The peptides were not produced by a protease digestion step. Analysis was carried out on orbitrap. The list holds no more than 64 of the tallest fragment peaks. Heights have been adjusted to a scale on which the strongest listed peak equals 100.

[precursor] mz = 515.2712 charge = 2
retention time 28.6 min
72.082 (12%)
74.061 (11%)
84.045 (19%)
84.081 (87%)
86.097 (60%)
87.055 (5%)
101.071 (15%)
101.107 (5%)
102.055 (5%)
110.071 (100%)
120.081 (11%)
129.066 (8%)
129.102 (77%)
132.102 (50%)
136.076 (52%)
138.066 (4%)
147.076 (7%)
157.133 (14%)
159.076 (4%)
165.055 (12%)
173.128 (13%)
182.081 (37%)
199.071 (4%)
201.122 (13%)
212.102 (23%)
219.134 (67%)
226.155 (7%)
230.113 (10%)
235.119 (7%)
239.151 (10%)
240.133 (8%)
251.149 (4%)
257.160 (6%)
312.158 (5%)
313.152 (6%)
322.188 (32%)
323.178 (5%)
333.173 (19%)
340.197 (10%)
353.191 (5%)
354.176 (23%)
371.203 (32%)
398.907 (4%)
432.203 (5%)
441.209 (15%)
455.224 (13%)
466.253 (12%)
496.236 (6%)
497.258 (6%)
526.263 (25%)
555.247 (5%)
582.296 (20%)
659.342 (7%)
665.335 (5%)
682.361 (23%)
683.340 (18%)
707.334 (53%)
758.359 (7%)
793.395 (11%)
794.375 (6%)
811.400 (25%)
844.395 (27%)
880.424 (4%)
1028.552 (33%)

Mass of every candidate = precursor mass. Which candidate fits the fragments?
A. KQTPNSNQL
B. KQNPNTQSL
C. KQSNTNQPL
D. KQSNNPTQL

Choice B (KQNPNTQSL).

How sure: almost certain, 99%
Identified fragments: 132.102 = y1 +L, 219.134 = y2 +S, 659.342 = y6, 257.160 = b2 +KQ, 371.203 = b3 +N, 582.296 = b5 +PN, 683.340 = b6 +T, 811.400 = b7 +Q, 201.122 = y2-H2O, 239.151 = b2-H2O, 240.133 = b2-NH3, 353.191 = b3-H2O, 354.176 = b3-NH3, 665.335 = b6-H2O, 333.173 = b6-H2O 2+, 793.395 = b7-H2O, 794.375 = b7-NH3, 880.424 = b8-H2O, 441.209 = b8-NH3 2+, 101.107 = a1, 313.152 = int(PNT), 74.061 = imm. T, 84.045 = imm. Q-NH3, 84.081 = imm. K-NH3, 86.097 = imm. L/I, 87.055 = imm. N, 101.071 = imm. Q